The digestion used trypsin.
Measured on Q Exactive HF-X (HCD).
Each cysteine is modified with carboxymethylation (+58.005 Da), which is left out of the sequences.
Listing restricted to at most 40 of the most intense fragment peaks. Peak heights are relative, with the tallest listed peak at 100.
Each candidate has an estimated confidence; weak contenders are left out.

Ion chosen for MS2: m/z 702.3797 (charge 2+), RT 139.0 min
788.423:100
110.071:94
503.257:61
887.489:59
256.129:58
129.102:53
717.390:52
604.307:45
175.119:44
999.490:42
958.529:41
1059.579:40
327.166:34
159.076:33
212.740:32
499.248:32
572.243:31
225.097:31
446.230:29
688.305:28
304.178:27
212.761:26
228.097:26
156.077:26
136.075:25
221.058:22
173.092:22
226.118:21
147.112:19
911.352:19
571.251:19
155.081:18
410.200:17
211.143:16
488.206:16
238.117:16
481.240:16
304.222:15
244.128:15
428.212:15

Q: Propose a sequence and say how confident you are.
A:
1. ATTATAVALTGPSSR (99%)

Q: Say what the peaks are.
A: 788.423 y(8), 503.257 y(5), 887.489 y(9), 256.129 b(3)-H2O, 717.390 y(7), 604.307 y(6), 175.119 y(1), 958.529 b(11), 1059.579 y(11), 327.166 b(4)-H2O, 159.076 int. TG, 499.248 b(6)-H2O, 446.230 b(5), 173.092 b(2), 226.118 int. ATA-H2O, 155.081 b(2)-H2O, 244.128 int. ATA, 428.212 b(5)-H2O

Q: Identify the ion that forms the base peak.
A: mz=788.423; ion=y(8); description=the last 8 residues (ALTGPSSR), charge 1+

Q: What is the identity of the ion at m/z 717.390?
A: That's y(7) at m/z 717.390, in other words the last 7 residues (LTGPSSR), charge 1+.